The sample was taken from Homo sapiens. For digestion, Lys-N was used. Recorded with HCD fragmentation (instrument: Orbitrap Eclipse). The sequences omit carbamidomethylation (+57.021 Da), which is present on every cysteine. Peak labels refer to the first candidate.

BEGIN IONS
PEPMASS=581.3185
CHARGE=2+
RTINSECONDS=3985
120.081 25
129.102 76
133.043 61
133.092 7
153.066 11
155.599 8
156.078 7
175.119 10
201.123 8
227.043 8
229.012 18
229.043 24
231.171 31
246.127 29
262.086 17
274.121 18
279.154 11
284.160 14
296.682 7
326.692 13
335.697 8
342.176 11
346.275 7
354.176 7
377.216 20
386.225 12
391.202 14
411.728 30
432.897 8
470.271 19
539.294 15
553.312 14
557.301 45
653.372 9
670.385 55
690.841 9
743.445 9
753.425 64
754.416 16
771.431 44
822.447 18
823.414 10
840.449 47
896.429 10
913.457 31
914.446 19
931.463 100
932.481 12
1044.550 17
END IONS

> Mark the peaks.
imm. C(cam) at 133.043 | int(SL) at 201.123 | y2+ at 231.171 | int(CL-CO) at 246.127 | int(TC) at 262.086 | int(CL) at 274.121 | b5++ at 279.154 | b6-H2O++ at 326.692 | b6++ at 335.697 | int(NQV) at 342.176 | b3-NH3+ at 354.176 | b7-H2O++ at 377.216 | b7++ at 386.225 | y3+ at 391.202 | b4+ at 470.271 | b5-H2O+ at 539.294 | b5+ at 557.301 | b6+ at 670.385 | b7-H2O+ at 753.425 | b7-NH3+ at 754.416 | b7+ at 771.431 | b8-H2O+ at 913.457 | b8-NH3+ at 914.446 | b8+ at 931.463 | b9+ at 1044.550

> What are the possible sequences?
{"KNQVSLTCLV": "very strong, 99%"}